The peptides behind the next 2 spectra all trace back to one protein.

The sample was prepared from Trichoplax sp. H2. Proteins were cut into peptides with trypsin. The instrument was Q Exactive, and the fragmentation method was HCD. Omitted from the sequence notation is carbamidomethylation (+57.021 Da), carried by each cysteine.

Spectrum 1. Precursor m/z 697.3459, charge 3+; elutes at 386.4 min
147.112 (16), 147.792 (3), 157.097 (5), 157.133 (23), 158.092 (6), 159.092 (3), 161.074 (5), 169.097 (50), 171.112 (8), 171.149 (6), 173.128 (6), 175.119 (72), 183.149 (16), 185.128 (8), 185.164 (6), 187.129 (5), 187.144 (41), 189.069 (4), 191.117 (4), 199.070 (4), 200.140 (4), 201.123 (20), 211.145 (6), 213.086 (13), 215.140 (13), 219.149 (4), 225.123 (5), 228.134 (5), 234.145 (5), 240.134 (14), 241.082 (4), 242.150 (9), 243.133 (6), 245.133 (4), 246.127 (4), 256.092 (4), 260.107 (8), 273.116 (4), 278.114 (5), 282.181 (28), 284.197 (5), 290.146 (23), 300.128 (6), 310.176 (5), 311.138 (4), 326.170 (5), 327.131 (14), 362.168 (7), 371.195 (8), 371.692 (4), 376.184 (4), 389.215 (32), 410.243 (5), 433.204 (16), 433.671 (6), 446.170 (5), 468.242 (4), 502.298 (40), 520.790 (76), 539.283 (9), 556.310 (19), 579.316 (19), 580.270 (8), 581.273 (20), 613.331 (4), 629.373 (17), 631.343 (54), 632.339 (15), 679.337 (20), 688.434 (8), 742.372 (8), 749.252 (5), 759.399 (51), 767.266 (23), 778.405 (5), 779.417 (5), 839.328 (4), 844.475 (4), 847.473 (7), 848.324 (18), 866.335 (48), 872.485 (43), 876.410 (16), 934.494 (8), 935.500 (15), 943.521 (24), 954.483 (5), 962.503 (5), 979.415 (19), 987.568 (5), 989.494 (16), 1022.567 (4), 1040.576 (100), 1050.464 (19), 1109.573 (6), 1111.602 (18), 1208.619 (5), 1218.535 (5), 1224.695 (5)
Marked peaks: [(175.119, "y_1"), (290.146, "y_2"), (389.215, "y_3"), (502.298, "y_4"), (631.343, "y_5"), (759.399, "y_6"), (872.485, "y_7"), (943.521, "y_8"), (1040.576, "y_9"), (520.790, "y_9++"), (1111.602, "y_10"), (556.310, "y_10++"), (1224.695, "y_11"), (767.266, "b_7"), (866.335, "b_8"), (979.415, "b_9"), (1050.464, "b_10"), (1218.535, "b_12"), (158.092, "y_1-NH3"), (273.116, "y_2-NH3"), (613.331, "y_5-H2O"), (742.372, "y_6-NH3"), (371.195, "y_6-H2O++"), (371.692, "y_6-NH3++"), (1022.567, "y_9-H2O"), (749.252, "b_7-H2O"), (848.324, "b_8-H2O"), (157.133, "int IA-CO"), (169.097, "int AP"), (185.128, "int IA"), (215.140, "int EI-CO"), (225.123, "int EI-H2O"), (240.134, "int APA"), (242.150, "int LQ"), (243.133, "int EI"), (282.181, "int IAP"), (284.197, "int VIA"), (410.243, "int PALQ"), (446.170, "int GCEV"), (539.283, "int PALQE")]
Sequences that fit: {"FGSEGCEVIAPALQEIVDR": "very high"}

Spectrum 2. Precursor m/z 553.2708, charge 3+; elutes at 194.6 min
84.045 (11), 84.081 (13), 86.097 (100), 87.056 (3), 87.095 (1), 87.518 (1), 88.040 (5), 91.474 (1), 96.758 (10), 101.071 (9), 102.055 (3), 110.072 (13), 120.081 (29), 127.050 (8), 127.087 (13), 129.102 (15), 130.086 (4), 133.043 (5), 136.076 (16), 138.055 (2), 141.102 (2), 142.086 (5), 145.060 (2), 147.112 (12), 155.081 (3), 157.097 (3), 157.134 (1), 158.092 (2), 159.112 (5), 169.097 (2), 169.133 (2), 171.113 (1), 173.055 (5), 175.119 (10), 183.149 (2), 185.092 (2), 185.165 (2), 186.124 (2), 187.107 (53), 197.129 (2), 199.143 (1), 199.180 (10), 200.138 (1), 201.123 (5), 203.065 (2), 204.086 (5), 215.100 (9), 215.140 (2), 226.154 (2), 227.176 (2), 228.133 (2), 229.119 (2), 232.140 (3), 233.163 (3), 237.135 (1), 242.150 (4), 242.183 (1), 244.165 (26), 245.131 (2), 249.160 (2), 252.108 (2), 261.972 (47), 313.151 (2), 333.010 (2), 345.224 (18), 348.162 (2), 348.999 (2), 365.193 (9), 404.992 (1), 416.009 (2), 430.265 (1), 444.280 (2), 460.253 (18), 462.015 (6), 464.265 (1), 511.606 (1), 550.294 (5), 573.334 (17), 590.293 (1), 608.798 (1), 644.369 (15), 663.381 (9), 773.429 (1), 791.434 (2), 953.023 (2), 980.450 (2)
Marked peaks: [(147.112, "y_1"), (244.165, "y_2"), (430.265, "y_4"), (590.293, "y_5"), (980.450, "y_9"), (608.798, "y_11++"), (215.100, "b_2"), (129.102, "y_1-H2O"), (130.086, "y_1-NH3"), (226.154, "y_2-H2O"), (88.040, "a_1"), (187.107, "a_2"), (145.060, "int GD-CO"), (157.097, "int VG"), (169.133, "int VP-CO"), (173.055, "int GD"), (197.129, "int VP"), (200.138, "int LN-CO"), (228.133, "int LN"), (237.135, "int HV"), (252.108, "int NH"), (365.193, "int LNH"), (84.081, "K-NH3 immonium"), (86.097, "L/I immonium"), (87.056, "N immonium"), (110.072, "H immonium"), (120.081, "F immonium"), (133.043, "C(cam) immonium")]
Sequences that fit: {"DVLNHVGDAFCSVPK": "very high"}

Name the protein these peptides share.
2-oxoglutarate dehydrogenase, mitochondrial (TRIADDRAFT_23841, B3RW26, Trichoplax adhaerens).

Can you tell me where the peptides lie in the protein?
FGSEGCEVIAPALQEIVDR (248-266), DVLNHVGDAFCSVPK (579-593).

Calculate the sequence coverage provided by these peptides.
The covered part amounts to 34 of 988 residues (3%).